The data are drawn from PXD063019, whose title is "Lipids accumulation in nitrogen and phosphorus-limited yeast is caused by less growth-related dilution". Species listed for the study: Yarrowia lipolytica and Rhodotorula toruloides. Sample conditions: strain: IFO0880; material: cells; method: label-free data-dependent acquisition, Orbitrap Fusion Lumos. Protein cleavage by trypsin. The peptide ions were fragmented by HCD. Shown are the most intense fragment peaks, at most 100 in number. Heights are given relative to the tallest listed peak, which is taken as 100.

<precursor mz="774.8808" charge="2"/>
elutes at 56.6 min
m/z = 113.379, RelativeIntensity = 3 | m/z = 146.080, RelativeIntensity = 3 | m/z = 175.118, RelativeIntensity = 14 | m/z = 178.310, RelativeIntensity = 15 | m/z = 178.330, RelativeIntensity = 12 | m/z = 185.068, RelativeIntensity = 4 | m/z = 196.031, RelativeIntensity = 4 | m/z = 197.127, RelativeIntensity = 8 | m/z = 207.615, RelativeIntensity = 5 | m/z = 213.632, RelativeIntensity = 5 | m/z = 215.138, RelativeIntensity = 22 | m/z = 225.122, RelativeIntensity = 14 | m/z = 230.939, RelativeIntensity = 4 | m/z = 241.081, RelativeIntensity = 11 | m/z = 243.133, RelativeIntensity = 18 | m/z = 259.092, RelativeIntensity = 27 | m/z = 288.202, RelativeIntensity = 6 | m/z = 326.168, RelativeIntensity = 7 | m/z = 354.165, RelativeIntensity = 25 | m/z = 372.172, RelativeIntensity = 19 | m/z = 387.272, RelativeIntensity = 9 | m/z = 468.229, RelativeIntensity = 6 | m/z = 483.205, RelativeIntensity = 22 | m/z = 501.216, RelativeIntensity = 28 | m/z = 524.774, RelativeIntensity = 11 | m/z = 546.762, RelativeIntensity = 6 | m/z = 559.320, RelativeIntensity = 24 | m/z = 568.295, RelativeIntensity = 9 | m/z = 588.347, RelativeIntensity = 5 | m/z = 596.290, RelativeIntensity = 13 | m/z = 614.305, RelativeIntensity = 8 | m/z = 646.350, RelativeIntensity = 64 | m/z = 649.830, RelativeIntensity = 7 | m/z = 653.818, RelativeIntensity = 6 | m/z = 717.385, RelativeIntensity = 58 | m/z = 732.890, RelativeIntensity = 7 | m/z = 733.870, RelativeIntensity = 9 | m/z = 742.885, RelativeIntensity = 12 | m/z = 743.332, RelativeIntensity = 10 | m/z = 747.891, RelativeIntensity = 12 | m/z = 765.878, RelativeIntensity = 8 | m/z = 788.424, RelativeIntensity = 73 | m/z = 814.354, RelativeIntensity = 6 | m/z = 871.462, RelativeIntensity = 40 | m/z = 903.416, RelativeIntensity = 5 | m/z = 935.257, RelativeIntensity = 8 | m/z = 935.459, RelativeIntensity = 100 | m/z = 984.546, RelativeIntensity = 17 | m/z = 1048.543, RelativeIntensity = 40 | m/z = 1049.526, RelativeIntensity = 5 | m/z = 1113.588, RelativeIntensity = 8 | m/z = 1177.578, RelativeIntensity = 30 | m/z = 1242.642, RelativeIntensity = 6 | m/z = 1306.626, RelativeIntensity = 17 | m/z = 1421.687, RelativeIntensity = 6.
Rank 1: ELEEIM(ox)AASGDVIR
Probability correct: 99%
Calculated monoisotopic mass: 1547.7501 Da
Precursor error: -2.0 ppm
Explained intensity: 84%
Backbone bonds with an ion: 11 of 13
Measured neutral mass: 1547.747 Da
Peaks accounted for:
- 175.118: y1
- 215.138: a2
- 225.122: b2-H2O
- 241.081: EE-H2O internal
- 243.133: b2
- 259.092: EE internal
- 288.202: y2
- 354.165: b3-H2O
- 372.172: b3
- 387.272: y3
- 468.229: y9++
- 483.205: b4-H2O
- 501.216: b4
- 524.774: y10++
- 559.320: y5
- 596.290: b5-H2O
- 614.305: b5
- 646.350: y6
- 653.818: y12++
- 717.385: y7
- 742.885: p-CH4SO++
- 743.332: b6-H2O
- 765.878: p-H2O++
- 788.424: y8
- 814.354: b7-H2O
- 871.462: y9-CH4SO
- 903.416: b8
- 935.459: y9
- 984.546: y10-CH4SO
- 1048.543: y10
- 1113.588: y11-CH4SO
- 1177.578: y11
- 1306.626: y12